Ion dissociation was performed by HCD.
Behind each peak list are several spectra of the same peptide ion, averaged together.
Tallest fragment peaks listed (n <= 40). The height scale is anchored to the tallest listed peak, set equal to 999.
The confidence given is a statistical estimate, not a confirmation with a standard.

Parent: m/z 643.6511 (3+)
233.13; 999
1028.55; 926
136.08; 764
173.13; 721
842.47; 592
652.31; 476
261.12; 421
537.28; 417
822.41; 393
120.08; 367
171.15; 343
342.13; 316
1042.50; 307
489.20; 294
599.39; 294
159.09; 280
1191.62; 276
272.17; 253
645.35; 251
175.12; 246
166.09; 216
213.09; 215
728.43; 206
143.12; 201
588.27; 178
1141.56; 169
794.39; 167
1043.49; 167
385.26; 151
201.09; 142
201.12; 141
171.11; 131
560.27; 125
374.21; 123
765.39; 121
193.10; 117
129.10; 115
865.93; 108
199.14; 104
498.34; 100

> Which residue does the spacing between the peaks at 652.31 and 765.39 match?
The peaks are 113.08 apart, matching leucine or isoleucine (L/I) with residue mass 113.08.

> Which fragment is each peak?
y(1) +R at 175.12 | y(3) +AQ at 374.21 | y(4) +Y at 537.28 | y(5) +D at 652.31 | y(6) +I at 765.39 | y(7) +G at 822.41 | y(9) +GY at 1042.50 | y(10) +V at 1141.56 | b(2) +SI at 201.12 | a(2) at 173.13 | int(PDE) at 342.13 | int(PDEF) at 489.20 | int(PDEFV) at 588.27 | immonium F at 120.08 | immonium Y at 136.08 | y(9) 13C at 1043.49

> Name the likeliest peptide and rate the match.
SIPDEFVVGYGIDYAQR, 0.99